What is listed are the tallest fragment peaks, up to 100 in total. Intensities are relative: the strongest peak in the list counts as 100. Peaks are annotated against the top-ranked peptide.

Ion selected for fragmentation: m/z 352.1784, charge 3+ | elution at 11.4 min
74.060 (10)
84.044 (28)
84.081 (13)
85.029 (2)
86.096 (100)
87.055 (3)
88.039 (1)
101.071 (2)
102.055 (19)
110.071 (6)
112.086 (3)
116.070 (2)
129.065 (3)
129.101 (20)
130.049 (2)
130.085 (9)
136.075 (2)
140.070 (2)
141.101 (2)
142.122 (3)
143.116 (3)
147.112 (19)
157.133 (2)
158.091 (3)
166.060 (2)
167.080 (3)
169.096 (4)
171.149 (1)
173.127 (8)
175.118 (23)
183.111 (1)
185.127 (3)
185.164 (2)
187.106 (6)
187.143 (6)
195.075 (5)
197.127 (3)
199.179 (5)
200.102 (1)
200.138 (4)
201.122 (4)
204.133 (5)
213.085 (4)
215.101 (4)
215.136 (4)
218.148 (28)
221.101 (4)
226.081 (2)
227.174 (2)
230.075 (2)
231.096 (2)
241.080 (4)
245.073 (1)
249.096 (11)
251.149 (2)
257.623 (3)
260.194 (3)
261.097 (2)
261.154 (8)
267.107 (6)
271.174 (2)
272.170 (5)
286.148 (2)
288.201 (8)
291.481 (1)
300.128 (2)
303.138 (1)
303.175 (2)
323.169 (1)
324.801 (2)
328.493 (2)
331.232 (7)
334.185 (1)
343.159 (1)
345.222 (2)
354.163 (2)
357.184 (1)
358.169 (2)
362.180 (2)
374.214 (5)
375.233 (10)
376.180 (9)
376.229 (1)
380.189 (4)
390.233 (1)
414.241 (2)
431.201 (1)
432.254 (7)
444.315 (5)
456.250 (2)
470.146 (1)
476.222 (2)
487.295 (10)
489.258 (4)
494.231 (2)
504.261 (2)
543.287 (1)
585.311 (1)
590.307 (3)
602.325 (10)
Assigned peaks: y1 +R = 175.118, y2 +I = 288.201, y3 +S = 375.233, y4 +G = 432.254, b2 +EH = 267.107, b3 +I = 380.189, b4 +N = 494.231, y1-NH3 = 158.091, y2-NH3 = 271.174, y4-H2O = 414.241, y5-H2O = 543.287, b2-H2O = 249.096, b3-H2O = 362.180, b4-H2O = 476.222, b5-H2O(2+) = 303.138, a1 = 102.055, imm E-H2O = 84.044, imm L/I = 86.096, imm N = 87.055, imm H = 110.071, imm R-NH3 = 112.086
What it could be:
1) EHINEGSIR (confident, 99%)
Modified residues: none; Molecular formula: C43H71N15O16; Calculated mass: 1053.5203 Da; Precursor mass error: -6.6 ppm; Protein: C-methyltransferase (NITMOv2_3502, A0A0K2GGB2); Location: 253-261; Taxon: Nitrospira moscoviensis; Stretches of unproven order: E1-H2

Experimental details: Material from Nitrospira moscoviensis was analysed. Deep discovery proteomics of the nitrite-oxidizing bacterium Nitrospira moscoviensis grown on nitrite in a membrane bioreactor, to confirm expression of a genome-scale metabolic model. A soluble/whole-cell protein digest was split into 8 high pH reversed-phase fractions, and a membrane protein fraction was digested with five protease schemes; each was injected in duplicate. Recorded for this sample: run type: fraction series; strain: M-1; genome: NZ_CP011801.1; material: cells; medium: NOB mineral salts medium with nitrite; setting: membrane bioreactor, steady state; extract: soluble protein fraction, high pH reversed-phase fractionated; fraction: high pH fraction 1. Peptides were generated by digestion with trypsin. Instrument for these spectra: Q Exactive.